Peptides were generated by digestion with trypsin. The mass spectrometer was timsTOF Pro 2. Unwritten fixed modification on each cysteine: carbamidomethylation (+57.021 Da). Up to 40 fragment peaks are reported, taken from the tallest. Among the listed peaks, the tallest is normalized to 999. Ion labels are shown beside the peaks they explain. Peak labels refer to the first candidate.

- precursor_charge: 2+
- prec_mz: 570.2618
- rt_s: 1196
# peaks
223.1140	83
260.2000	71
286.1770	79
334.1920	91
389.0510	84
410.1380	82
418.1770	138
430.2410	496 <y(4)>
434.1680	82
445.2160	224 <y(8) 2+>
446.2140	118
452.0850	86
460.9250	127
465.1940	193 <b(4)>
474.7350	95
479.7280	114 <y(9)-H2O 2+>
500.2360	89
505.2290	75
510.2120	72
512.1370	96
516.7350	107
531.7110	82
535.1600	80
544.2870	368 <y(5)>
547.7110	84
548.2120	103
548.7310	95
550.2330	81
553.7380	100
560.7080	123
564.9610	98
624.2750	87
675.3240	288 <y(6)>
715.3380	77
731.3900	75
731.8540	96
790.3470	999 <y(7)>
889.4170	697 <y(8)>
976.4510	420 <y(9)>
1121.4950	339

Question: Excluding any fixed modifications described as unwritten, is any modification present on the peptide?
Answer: No.

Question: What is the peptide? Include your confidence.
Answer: YSVDMNPGTR
Posterior probability: 99%